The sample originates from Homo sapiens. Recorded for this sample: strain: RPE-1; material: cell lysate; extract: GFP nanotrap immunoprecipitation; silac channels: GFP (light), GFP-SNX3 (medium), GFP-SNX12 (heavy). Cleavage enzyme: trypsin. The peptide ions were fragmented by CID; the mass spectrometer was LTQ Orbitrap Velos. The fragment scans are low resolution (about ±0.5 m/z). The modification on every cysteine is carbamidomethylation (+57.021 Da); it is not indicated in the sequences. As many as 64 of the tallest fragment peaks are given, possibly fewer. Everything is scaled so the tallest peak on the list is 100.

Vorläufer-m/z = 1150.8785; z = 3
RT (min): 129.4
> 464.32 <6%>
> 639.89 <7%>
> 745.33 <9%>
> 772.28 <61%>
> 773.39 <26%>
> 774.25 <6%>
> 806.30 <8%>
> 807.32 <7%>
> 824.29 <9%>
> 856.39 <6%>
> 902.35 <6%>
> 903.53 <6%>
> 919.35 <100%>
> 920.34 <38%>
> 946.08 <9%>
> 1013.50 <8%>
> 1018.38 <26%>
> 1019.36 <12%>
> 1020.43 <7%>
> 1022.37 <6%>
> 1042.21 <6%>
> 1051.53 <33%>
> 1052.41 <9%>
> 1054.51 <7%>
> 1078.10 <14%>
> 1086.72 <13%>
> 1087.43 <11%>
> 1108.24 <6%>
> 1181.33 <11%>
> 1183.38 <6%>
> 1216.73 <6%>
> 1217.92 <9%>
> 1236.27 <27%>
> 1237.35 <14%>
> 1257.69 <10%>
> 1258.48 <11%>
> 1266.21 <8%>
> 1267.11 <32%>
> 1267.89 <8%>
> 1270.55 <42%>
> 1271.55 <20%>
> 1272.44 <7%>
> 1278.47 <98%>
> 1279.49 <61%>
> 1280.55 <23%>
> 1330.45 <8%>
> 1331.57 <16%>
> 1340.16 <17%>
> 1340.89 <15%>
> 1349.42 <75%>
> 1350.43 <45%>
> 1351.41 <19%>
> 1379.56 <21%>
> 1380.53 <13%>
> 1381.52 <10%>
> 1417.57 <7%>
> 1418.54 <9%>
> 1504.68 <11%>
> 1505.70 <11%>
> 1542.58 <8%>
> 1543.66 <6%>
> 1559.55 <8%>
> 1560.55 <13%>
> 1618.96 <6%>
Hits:
1. LTAACFDRWDLPLSDM[+15.9949]YTPYVFPSENGLR	good, 90%
Formula: C156H228N38O47S2 | Calculated monoisotopic mass: 3449.6060 Da | Precursor mass error: +2.2 ppm | Backbone bonds with an ion: 12 of 28 | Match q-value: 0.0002 | Protein match: Beta-galactosidase (lacZ, P00722) | Protein's organism: Escherichia coli | Neutral mass: 3449.614 Da | Residues whose order the peaks leave open: L1-T2, A3-R8, W9-D10, P12-L13, D15-Y17, P23-R29
Annotated peaks: 772.28 (y7) | 919.35 (y8) | 1018.38 (y9) | 1181.33 (y10) | 1278.47 (y11) | 639.89 (y11++) | 1379.56 (y12) | 1051.53 (y18++) | 1108.24 (y19++) | 1258.48 (y21++) | 1618.96 (y27++) | 1236.27 (b10) | 1349.42 (b11) | 1559.55 (b13) | 824.29 (b14++) | 1086.72 (b18++) | 1340.16 (b22++) | 902.35 (y8-NH3) | 1078.10 (b18-H2O++) | 1257.69 (b21-H2O++) | 1418.54 (a12) | 946.08 (b16-H2O++ or y16++) | 773.39 (y7 M+1) | 920.34 (y8 M+1) | 1019.36 (y9 M+1) | 1237.35 (b10 M+1) | 1279.49 (y11 M+1) | 1350.43 (b11 M+1) | 1380.53 (y12 M+1)